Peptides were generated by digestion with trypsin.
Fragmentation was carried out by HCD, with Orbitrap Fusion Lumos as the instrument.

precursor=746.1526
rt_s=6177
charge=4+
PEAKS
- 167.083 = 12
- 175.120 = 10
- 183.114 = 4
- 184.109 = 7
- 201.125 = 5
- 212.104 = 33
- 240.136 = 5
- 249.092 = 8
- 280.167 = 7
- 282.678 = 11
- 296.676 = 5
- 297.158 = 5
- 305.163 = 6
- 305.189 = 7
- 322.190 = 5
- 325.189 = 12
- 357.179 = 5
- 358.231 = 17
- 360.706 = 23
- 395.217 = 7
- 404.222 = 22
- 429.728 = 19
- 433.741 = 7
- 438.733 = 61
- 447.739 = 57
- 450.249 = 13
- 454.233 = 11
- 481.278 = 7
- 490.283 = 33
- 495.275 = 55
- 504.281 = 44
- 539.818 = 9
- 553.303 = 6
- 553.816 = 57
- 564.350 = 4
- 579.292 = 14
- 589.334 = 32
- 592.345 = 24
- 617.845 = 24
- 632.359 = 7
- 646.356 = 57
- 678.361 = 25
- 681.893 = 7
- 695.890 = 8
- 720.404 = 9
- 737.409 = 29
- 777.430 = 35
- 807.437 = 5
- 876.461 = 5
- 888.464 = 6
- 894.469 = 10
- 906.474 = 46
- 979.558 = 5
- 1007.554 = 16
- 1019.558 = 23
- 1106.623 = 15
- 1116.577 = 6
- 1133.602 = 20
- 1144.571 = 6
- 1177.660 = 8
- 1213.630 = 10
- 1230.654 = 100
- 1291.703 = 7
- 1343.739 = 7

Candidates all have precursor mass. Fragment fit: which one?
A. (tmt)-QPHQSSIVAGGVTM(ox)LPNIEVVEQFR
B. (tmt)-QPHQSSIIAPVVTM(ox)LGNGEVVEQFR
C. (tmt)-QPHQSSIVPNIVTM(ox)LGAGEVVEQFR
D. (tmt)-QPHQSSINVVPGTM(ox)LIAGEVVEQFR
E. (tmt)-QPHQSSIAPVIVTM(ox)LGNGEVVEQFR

Answer: A ((tmt)-QPHQSSIVAGGVTM(ox)LPNIEVVEQFR). The b and y ion matches total 30 for A, 18 for B, 20 for C, 19 for D and 18 for E.

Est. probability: 99%
Annotated peaks: 175.120 y1; 183.114 internal SI-H2O; 184.109 internal PN-CO; 201.125 internal SI; 212.104 internal PN; 249.092 internal TM(ox); 296.676 b3²⁺; 305.163 y2-NH3; 322.190 y2; 325.189 internal LPN; 357.179 internal NIE; 358.231 b1; 360.706 b4²⁺; 395.217 b5-H2O²⁺; 404.222 b5²⁺; 438.733 b6-H2O²⁺; 447.739 b6²⁺; 450.249 y3; 454.233 internal PNIE; 495.275 b7-H2O²⁺; 504.281 b7²⁺; 553.303 internal PNIEV; 553.816 b8²⁺; 564.350 a3; 579.292 y4; 589.334 b9²⁺; 592.345 b3; 617.845 b10²⁺; 646.356 b11²⁺; 678.361 y5; 695.890 b12²⁺; 720.404 b4; 737.409 b13-H2O²⁺; 777.430 y6; 807.437 b5; 888.464 y7-H2O; 894.469 b6; 906.474 y7; 979.558 a7; 1007.554 b7; 1019.558 y8; 1106.623 b8; 1116.577 y9-NH3; 1133.602 y9; 1177.660 b9; 1213.630 y10-NH3; 1230.654 y10; 1291.703 b11; 1343.739 y11